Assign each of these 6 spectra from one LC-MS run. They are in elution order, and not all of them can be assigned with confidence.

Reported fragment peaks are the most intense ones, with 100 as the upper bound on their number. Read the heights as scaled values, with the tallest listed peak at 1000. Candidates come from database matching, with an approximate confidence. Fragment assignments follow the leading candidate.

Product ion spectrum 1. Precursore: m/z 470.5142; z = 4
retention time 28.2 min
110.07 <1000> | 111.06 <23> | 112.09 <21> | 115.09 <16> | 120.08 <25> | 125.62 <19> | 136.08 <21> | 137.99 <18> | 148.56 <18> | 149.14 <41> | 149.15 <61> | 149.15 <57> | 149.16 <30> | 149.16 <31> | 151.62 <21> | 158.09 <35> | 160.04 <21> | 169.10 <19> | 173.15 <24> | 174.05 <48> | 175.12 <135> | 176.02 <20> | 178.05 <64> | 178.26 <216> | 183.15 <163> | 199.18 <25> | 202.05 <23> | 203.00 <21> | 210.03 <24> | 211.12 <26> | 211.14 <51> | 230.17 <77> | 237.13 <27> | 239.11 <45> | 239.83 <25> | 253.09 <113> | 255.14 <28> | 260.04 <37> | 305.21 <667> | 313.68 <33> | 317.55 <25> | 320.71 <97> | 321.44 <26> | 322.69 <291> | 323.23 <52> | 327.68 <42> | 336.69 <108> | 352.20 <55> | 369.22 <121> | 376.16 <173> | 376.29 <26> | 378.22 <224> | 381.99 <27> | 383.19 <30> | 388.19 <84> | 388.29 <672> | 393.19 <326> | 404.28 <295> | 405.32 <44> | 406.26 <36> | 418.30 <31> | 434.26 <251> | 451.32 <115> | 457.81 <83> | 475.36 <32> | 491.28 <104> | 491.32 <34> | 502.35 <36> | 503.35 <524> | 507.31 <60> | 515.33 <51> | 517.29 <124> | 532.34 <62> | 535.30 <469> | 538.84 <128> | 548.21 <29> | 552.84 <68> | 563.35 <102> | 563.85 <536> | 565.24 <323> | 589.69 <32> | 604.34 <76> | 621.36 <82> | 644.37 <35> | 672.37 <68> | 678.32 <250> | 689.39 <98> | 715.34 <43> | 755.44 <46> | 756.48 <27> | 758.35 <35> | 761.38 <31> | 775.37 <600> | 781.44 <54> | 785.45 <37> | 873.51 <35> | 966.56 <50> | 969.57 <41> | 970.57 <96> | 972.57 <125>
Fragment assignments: y1 = 175.12 | y2 = 393.19 | y4 = 565.24 | y5 = 678.32 | y6 = 775.37 | y6++ = 388.19 | y7++ = 604.34 | b1 = 434.26 | b2 = 535.30 | b3 = 672.37 | b3++ = 336.69 | b4++ = 552.84 | y1-NH3 = 158.09 | y2-NH3 = 376.16 | y4-NH3 = 548.21 | y6-NH3 = 758.35 | b2-H2O = 517.29 | b3-H2O++ = 327.68 | a1 = 406.26 | a2 = 507.31 | a3 = 644.37 | internal PLGD = 383.19 | immonium H = 110.07 | immonium R-NH3 = 112.09 | tag ion = 305.21
Proposed sequence: [TMTpro]-ETHK[TMTpro]PLGDW[Dioxidation]R
Posterior probability: 90%
Elemental formula: C71[13C]14H133N19[15N]4O24
Monoisotopic mass: 1878.0245 Da
Precursor error: +1.7 ppm
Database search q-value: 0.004
Protein's organism: Mus musculus

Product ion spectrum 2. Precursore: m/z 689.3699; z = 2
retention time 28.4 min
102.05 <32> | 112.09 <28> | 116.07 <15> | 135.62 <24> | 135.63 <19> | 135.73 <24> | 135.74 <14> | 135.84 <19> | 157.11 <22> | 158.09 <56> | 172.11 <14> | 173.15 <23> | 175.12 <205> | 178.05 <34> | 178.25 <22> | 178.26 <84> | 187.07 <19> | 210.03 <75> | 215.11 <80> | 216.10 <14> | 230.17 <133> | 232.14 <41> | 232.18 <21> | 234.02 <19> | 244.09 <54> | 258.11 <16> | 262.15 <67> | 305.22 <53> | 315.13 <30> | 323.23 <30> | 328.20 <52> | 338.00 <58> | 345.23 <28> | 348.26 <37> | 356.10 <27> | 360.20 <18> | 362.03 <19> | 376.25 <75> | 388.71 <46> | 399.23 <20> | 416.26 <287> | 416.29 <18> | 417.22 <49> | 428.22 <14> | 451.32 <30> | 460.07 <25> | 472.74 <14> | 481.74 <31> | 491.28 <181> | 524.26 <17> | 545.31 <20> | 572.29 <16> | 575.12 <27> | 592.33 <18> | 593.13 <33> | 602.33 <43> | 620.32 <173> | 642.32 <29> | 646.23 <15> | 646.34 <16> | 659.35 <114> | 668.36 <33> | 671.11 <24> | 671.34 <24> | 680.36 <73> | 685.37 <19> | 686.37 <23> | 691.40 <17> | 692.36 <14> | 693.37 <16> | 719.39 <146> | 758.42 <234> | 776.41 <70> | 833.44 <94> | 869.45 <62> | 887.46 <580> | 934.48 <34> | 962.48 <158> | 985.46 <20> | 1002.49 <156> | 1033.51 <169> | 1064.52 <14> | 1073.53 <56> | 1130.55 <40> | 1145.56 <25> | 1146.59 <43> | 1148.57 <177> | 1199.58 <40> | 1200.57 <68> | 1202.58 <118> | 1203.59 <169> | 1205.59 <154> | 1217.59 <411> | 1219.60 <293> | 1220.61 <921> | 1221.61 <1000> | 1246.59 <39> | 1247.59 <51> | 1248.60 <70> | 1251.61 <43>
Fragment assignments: y1 = 175.12 | y2 = 232.14 | y3 = 345.23 | y4 = 416.26 | y5 = 545.31 | y6 = 602.33 | y7 = 659.35 | y8 = 758.42 | y9 = 887.46 | y10 = 1002.49 | b1 = 376.25 | b2 = 491.28 | b3 = 620.32 | b4 = 719.39 | b5 = 776.41 | b6 = 833.44 | b7 = 962.48 | b8 = 1033.51 | y1-H2O = 157.11 | y1-NH3 = 158.09 | y2-NH3 = 215.11 | y3-NH3 = 328.20 | y4-NH3 = 399.23 | y7-NH3 = 642.32 | y9-H2O = 869.45 | y10-NH3 = 985.46 | a1 = 348.26 | a3 = 592.33 | a7 = 934.48 | precursor-H2O++ = 680.36 | internal GGE = 244.09 | internal GEA = 258.11 | internal GGEA = 315.13 | immonium E = 102.05 | immonium R-NH3 = 112.09 | tag ion = 305.22
Proposed sequence: [TMTpro]-ADEVGGEALGR
Posterior probability: 99%
Elemental formula: C51[13C]7H97N15[15N]2O21
Monoisotopic mass: 1376.7220 Da
Precursor error: +2.3 ppm
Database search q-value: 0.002

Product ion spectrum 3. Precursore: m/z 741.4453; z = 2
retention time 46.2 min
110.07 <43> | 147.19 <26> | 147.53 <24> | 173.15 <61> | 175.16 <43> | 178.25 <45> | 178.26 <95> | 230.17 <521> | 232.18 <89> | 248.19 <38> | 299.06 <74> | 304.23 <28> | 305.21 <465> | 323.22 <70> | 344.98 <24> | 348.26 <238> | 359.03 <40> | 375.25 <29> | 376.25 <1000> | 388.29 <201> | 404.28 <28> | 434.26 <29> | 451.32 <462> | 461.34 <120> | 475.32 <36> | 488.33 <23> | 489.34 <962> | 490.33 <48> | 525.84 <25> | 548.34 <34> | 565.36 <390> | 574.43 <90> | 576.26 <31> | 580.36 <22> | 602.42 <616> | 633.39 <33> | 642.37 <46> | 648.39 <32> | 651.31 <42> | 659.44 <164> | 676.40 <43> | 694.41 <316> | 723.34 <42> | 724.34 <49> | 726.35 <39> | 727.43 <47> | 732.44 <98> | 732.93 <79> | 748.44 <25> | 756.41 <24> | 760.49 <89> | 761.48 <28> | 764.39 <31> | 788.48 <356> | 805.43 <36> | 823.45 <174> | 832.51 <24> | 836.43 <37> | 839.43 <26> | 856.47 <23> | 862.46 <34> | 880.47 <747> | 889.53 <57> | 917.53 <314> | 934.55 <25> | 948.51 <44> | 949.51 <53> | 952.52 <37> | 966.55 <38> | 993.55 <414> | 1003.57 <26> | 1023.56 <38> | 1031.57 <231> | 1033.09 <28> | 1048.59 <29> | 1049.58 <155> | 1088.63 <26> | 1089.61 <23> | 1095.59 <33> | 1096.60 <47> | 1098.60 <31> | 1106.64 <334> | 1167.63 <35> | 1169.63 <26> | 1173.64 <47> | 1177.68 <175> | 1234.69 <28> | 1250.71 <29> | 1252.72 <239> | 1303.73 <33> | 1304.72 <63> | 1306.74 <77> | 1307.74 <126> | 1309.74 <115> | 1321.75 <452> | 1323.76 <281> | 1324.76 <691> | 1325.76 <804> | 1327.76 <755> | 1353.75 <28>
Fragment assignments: y1 = 451.32 | y2 = 565.36 | y3 = 694.41 | y4 = 823.45 | y5 = 880.47 | y6 = 993.55 | y7 = 1106.64 | b1 = 376.25 | b2 = 489.34 | b3 = 602.42 | b4 = 659.44 | b5 = 788.48 | b6 = 917.53 | b7 = 1031.57 | y2-NH3 = 548.34 | y3-H2O = 676.40 | y4-H2O = 805.43 | y5-H2O = 862.46 | y7-H2O = 1088.63 | y7-NH3 = 1089.61 | a1 = 348.26 | a2 = 461.34 | a3 = 574.43 | a5 = 760.49 | a6 = 889.53 | a7 = 1003.57 | precursor-H2O++ = 732.44 | precursor-NH3++ = 732.93 | tag ion = 305.21
Proposed sequence: [TMTpro]-ALLGEENK[TMTpro]
Posterior probability: 99%
Elemental formula: C53[13C]14H114N12[15N]4O20
Monoisotopic mass: 1480.8746 Da
Precursor error: +0.9 ppm
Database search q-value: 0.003
Protein's organism: Mus musculus

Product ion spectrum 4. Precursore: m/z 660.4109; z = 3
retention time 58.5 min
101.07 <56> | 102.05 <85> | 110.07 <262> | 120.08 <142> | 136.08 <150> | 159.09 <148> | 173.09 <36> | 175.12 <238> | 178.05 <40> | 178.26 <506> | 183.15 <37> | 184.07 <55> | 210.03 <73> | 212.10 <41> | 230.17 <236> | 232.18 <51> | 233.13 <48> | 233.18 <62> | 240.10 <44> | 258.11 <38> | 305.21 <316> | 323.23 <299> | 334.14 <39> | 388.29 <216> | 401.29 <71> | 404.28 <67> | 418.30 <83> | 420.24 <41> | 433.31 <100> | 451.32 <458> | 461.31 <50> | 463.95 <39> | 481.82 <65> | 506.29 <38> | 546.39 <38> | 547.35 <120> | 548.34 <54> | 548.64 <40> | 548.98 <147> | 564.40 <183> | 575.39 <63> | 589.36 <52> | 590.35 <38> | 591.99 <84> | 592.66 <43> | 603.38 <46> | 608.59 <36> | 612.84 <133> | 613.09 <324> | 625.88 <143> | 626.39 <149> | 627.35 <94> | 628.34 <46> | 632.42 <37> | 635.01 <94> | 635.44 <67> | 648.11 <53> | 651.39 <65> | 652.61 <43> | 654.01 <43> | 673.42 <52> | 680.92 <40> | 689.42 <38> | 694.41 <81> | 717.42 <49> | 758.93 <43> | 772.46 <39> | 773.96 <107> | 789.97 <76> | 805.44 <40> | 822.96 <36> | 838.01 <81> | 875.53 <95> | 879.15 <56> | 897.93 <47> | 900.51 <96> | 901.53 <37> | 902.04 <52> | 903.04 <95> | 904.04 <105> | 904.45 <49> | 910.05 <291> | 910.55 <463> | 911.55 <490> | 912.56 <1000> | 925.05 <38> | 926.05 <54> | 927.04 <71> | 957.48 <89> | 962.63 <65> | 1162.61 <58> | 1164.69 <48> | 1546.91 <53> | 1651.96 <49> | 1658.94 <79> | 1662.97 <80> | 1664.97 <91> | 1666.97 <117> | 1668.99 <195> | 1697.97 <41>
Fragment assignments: y1 = 175.12 | y3 = 401.29 | y5 = 962.63 | y5++ = 481.82 | y9++ = 717.42 | y10 = 1546.91 | y10++ = 773.96 | b2 = 546.39 | b8++ = 789.97 | y8-NH3++ = 651.39 | b4-NH3 = 772.46 | immonium Q = 101.07 | immonium E = 102.05 | tag ion = 305.21
Proposed sequence: K[TMTpro]LDQVEK[TMTpro]ELLR
Posterior probability: 55%

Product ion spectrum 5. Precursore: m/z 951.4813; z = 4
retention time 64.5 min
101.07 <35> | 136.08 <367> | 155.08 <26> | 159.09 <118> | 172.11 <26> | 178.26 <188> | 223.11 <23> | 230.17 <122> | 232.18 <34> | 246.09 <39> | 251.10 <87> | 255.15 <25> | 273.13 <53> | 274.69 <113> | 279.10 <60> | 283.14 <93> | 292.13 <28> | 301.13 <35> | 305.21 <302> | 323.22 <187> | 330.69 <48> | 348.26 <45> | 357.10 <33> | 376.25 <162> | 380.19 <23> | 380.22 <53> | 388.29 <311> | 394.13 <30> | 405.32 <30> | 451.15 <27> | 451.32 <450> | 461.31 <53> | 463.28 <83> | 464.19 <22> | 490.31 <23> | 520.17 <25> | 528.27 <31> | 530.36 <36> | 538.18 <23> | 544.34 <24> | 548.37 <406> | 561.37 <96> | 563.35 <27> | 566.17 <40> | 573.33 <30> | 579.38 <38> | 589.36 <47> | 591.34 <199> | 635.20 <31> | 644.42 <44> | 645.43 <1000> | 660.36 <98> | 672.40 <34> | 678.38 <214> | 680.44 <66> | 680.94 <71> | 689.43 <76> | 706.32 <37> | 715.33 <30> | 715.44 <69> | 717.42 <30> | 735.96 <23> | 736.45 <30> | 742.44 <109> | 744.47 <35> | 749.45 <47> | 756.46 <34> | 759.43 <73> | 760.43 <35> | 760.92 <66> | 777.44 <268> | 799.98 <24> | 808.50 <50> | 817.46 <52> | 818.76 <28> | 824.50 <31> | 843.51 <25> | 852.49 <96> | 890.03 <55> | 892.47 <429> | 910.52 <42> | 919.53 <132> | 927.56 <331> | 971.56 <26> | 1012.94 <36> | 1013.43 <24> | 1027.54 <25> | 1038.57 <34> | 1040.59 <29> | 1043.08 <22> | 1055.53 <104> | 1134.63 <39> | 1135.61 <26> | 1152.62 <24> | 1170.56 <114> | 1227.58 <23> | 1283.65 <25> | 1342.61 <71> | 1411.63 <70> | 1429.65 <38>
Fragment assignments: y1 = 451.32 | y2 = 548.37 | y2++ = 274.69 | y3 = 645.43 | y3++ = 323.22 | y6 = 927.56 | y7++ = 680.44 | y8++ = 744.47 | y9++ = 808.50 | y10++ = 890.03 | b1 = 376.25 | b2 = 463.28 | b3 = 591.34 | b4 = 678.38 | b5 = 777.44 | b6 = 892.47 | b7 = 1055.53 | b8 = 1170.56 | b9 = 1227.58 | b10 = 1342.61 | b11 = 1429.65 | y2-H2O = 530.36 | y4-NH3 = 756.46 | y6-NH3 = 910.52 | y8-NH3++ = 735.96 | y9-NH3++ = 799.98 | b3-H2O = 573.33 | b4-H2O = 660.36 | b5-H2O = 759.43 | b11-H2O = 1411.63 | a1 = 348.26 | a3 = 563.35 | a5 = 749.45 | a7 = 1027.54 | internal PG = 155.08 | internal SY-CO = 223.11 | internal MN = 246.09 | internal SY = 251.10 | internal NW-CO = 273.13 | internal DY = 279.10 | internal PGQ = 283.14 | internal YQ = 292.13 | internal NW = 301.13 | internal PGQP = 380.19 | internal DYD = 394.13 | internal DYDG = 451.15 | internal NWY = 464.19 | internal QK[TMTpro] = 561.37 | internal QQK[TMTpro] = 689.43 | internal QK[TMTpro]PG = 715.44 | internal YQQK[TMTpro] = 852.49 | immonium Q = 101.07 | immonium Y = 136.08 | immonium W = 159.09 | tag ion = 305.21 | y7++ 13C = 680.94 | y8-NH3++ 13C = 736.45
Proposed sequence: [TMTpro]-ASQSVDYDGDSYMNWYQQK[TMTpro]PGQPPK[TMTpro] selected as M+1
Posterior probability: 75%
Competing matches: [TMTpro]-ASQSVDYDGDSYMN[Deamidated]WYQQK[TMTpro]PGQPPK[TMTpro] (25%)

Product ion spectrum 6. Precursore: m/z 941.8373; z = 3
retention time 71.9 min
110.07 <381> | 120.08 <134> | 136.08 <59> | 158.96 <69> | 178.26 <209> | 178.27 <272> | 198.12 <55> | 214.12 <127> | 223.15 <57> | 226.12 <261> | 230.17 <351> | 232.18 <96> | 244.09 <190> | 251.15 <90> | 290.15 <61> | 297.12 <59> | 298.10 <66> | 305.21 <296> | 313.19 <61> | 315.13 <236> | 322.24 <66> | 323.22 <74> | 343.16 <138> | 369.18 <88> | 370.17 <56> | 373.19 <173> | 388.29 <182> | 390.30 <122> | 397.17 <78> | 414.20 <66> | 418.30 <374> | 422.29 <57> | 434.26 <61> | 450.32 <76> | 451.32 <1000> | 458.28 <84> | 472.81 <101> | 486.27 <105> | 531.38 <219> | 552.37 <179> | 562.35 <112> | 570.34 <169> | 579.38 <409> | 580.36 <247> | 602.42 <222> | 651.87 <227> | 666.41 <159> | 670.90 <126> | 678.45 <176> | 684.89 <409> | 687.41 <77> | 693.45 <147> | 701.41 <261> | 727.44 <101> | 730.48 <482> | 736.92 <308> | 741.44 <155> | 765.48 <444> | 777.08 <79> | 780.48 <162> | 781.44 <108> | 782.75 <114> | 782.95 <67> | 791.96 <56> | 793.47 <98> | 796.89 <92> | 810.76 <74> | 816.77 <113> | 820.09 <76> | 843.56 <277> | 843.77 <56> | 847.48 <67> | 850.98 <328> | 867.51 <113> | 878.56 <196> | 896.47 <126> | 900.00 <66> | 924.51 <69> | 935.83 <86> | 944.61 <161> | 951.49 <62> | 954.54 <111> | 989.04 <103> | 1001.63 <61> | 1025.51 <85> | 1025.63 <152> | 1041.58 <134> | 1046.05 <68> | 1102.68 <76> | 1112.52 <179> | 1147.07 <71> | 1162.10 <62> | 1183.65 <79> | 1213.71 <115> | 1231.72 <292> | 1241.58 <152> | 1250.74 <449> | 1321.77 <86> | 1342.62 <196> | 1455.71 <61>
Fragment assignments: y1 = 451.32 | y2 = 552.37 | y3 = 666.41 | y4 = 781.44 | y5 = 896.47 | y6 = 1025.51 | y8 = 1241.58 | y9 = 1342.62 | y10 = 1455.71 | y11++ = 796.89 | y18++ = 1147.07 | b1 = 418.30 | b2 = 531.38 | b3 = 602.42 | b4 = 730.48 | b5 = 843.56 | b6 = 944.61 | b7 = 1001.63 | b8 = 1102.68 | b9 = 1231.72 | b10++ = 684.89 | b11++ = 741.44 | b12++ = 791.96 | b14++ = 900.00 | b9-H2O = 1213.71 | b12-H2O++ = 782.95 | b13-H2O++ = 847.48 | a1 = 390.30 | precursor-H2O+++ = 935.83 | internal LAQ = 313.19 | immonium H = 110.07 | tag ion = 305.21
Proposed sequence: [TMTpro]-ILAQITGTEHLTESEN[Deamidated]DNTK[TMTpro]
Posterior probability: 99%
Elemental formula: C108[13C]14H201N27[15N]4O44
Monoisotopic mass: 2822.4795 Da
Precursor error: +3.7 ppm
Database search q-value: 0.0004
Protein's organism: Mus musculus

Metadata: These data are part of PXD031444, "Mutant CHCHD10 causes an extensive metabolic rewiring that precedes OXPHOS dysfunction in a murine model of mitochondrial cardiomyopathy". The sample material stems from Mus musculus. Heart tissue was minced, homogenized and lysed in 9 M urea, 50 mM Tris pH 8 with phosphatase and protease inhibitors. LC-MS/MS was run on an Orbitrap Fusion Lumos. Conditions of this sample: material: heart. The sample was digested using trypsin. Note that the data were acquired on Orbitrap Fusion Lumos with HCD fragmentation.